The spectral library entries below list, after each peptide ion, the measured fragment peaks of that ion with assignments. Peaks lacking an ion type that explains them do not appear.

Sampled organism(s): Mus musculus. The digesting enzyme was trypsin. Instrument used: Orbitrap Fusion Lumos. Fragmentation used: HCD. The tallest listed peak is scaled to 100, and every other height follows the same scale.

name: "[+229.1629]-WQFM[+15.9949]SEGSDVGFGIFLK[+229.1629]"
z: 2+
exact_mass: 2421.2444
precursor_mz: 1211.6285
mass: [120.081, 205.097, 230.170, 376.276, 388.255, 416.250, 471.351, 489.361, 516.314, 544.309, 636.430, 663.383, 691.378, 749.514, 774.415, 806.535, 861.447, 953.603, 990.490, 1010.625, 1054.498, 1109.696, 1134.537, 1249.574, 1250.576, 1313.569, 1348.641, 1368.775, 1369.776, 1584.858, 1609.760, 1610.753]
relInt: [9, 3, 100, 60, 17, 27, 2, 24, 11, 50, 31, 33, 19, 7, 11, 19, 9, 7, 10, 19, 4, 17, 4, 21, 22, 5, 9, 4, 7, 7, 4, 7]
ann: ["immonium F", "GF internal", "tag ion", "y1", "a1", "b1", "y2-H2O", "y2", "a2", "b2", "y3", "a3", "b3", "y4", "b4-CH4SO", "y5", "b5-CH4SO", "y6", "b6-CH4SO", "y7", "b6", "y8", "b8-CH4SO", "b9-CH4SO", "b9-CH4SO iso1", "b9", "b10-CH4SO", "y11", "y11 iso1", "y13", "b13-CH4SO", "b13-CH4SO iso1"]
Estimated confidence: almost certain, 99%

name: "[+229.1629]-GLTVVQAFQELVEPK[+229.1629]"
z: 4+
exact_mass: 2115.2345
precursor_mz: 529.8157
mass: [120.081, 201.123, 228.134, 229.118, 230.170, 237.168, 240.097, 258.108, 276.134, 287.193, 347.171, 371.192, 372.280, 376.276, 400.276, 405.177, 455.318, 473.328, 476.213, 483.313, 501.323, 572.397, 582.384, 584.360, 600.392, 602.370, 699.461, 701.440, 827.520, 898.556, 1045.625]
relInt: [21, 2, 4, 2, 15, 16, 3, 12, 10, 3, 7, 3, 4, 48, 10, 7, 2, 100, 4, 11, 32, 7, 4, 13, 59, 10, 21, 6, 14, 18, 5]
ann: ["immonium F", "TV internal", "VQ internal", "VE internal", "tag ion", "y2 2+", "QE-H2O internal", "QE internal", "FQ internal", "b1", "QAF internal", "QEL internal", "a2", "y1", "b2", "FQE internal", "y2-H2O", "y2", "AFQE internal", "b3-H2O", "b3", "a4", "b4-H2O", "y3-H2O", "b4", "y3", "b5", "y4", "b6", "b7", "b8"]
Estimated confidence: almost certain, 99%

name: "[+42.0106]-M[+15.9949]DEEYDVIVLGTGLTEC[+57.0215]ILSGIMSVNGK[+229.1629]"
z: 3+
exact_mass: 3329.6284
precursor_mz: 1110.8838
mass: [136.076, 171.113, 190.053, 217.082, 230.170, 245.077, 246.126, 274.122, 305.081, 328.187, 356.109, 374.120, 376.276, 433.297, 434.123, 491.250, 537.183, 545.156, 547.341, 563.166, 646.409, 726.230, 733.441, 777.259, 823.243, 841.256, 864.481, 940.326, 977.563, 1034.586, 1104.593, 1121.619, 1234.702, 1347.788, 1737.901]
relInt: [6, 6, 49, 8, 43, 43, 7, 7, 26, 8, 13, 78, 44, 45, 41, 9, 8, 19, 76, 57, 27, 20, 72, 9, 10, 38, 100, 32, 14, 61, 13, 87, 48, 12, 13]
ann: ["immonium Y", "LG internal", "b1", "DE-CO internal", "tag ion", "DE internal", "C[+57.0215]I-CO internal", "C[+57.0215]I internal", "b2", "DVI internal", "DEE-H2O internal", "DEE internal", "y1", "y2", "b3", "YDVI internal", "DEEY internal", "b4-H2O", "y3", "b4", "y4", "b5", "y5", "b6-CH4SO", "b6-H2O", "b6", "y6", "b7", "y7", "y8", "y9-NH3", "y9", "y10", "y11", "y14"]
Estimated confidence: almost certain, 99%